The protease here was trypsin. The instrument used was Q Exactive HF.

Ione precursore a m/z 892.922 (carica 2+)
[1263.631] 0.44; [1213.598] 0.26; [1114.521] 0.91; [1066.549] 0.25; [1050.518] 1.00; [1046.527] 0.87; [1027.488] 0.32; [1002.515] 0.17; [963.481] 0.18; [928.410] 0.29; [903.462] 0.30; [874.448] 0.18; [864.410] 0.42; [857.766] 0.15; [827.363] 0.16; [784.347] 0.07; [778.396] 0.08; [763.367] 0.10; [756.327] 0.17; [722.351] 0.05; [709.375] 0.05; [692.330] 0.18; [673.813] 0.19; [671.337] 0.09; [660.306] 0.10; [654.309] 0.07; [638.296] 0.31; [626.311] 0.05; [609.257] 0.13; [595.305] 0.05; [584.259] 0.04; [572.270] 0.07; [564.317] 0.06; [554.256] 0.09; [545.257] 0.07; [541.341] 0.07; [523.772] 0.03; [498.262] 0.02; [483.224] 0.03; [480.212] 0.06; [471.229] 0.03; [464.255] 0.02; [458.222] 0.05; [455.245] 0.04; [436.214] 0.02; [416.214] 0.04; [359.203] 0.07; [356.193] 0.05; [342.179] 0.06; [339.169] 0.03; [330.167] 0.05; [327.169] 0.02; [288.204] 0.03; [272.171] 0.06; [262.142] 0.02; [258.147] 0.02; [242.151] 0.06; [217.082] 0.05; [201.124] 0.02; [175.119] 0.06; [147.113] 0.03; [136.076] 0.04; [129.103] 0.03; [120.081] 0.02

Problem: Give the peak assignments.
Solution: 147.113 = y1 +K | 262.142 = y2 +D | 480.212 = y4 +M[Oxidation]A | 609.257 = y5 +E | 756.327 = y6 +F | 827.363 = y7 +A | 928.410 = y8 +T | 1027.488 = y9 +V | 1114.521 = y10 +S | 1213.598 = y11 +V | 217.082 = b2 +TD | 330.167 = b3 +L | 458.222 = b4 +Q | 572.270 = b5 +N | 671.337 = b6 +V | 129.103 = y1-H2O | 416.214 = y4-CH4SO | 545.257 = y5-CH4SO | 692.330 = y6-CH4SO | 763.367 = y7-CH4SO | 864.410 = y8-CH4SO | 963.481 = y9-CH4SO | 1050.518 = y10-CH4SO | 1263.631 = y12-CH4SO | 554.256 = b5-H2O | 654.309 = b6-NH3 | 342.179 = QNV internal | 356.193 = LQN internal | 120.081 = Imm-F

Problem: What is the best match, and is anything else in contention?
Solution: TDLQNVSVTAFEM[Oxidation]ADK (99%)

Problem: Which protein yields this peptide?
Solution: Transmembrane protein (TGRH88_001450, A0A7J6KG87, Toxoplasma gondii), residues 94 to 109.

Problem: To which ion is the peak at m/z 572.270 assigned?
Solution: m/z 572.270 corresponds to b5, i.e. the first 5 residues (TDLQN), charge 1+.

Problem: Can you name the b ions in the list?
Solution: b2, b3, b4, b5 and b6.